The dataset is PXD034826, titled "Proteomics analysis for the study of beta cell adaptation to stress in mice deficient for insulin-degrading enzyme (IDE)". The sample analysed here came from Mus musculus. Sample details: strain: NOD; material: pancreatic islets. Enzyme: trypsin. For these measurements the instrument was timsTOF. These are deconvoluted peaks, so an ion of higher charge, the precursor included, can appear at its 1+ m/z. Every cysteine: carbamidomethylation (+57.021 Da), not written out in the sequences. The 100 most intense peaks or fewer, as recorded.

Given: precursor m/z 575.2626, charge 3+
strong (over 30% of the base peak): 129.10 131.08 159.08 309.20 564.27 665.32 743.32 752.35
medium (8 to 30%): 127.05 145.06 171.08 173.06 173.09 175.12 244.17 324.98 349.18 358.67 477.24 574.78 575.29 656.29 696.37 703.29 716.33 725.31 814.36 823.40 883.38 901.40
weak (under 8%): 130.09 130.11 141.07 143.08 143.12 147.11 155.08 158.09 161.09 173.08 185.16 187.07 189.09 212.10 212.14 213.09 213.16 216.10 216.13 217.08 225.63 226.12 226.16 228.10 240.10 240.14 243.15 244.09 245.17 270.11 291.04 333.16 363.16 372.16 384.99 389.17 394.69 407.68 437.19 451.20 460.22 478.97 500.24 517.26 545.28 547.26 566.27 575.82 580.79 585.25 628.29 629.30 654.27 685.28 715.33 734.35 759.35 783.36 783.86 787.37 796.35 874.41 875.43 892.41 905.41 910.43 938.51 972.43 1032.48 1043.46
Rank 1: SAPKEDDASASTSQSSR
Reliability: almost certain, 99%
Other possibilities: none
Elemental formula: C66H110N22O32; Mass error: +0.2 ppm; Intensity explained: 51%; Bonds covered: 11 of 16; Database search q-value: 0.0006; Taxon: Mus musculus; Order not fixed by the main ion series: S1-A2, P3-D6
Peaks accounted for:
- 175.12: y_1
- 349.18: y_3
- 477.24: y_4
- 564.27: y_5
- 665.32: y_6
- 333.16: y_6++
- 752.35: y_7
- 823.40: y_8
- 910.43: y_9
- 783.36: y_15++
- 159.08: b_2
- 628.29: b_6
- 743.32: b_7
- 372.16: b_7++
- 814.36: b_8
- 407.68: b_8++
- 901.40: b_9
- 451.20: b_9++
- 972.43: b_10
- 158.09: y_1-NH3
- 460.22: y_4-NH3
- 734.35: y_7-H2O
- 892.41: y_9-H2O
- 141.07: b_2-H2O
- 725.31: b_7-H2O
- 363.16: b_7-H2O++
- 796.35: b_8-H2O
- 883.38: b_9-H2O
- 131.08: a_2
- 715.33: a_7
- 161.09: int. ST-CO
- 171.08: int. ST-H2O
- 187.07: int. DA
- 189.09: int. ST
- 216.10: int. SQ
- 226.16: int. PK
- 585.25: int. PKEDD
- 656.29: int. PKEDDA
- 783.86: y_15++ M+1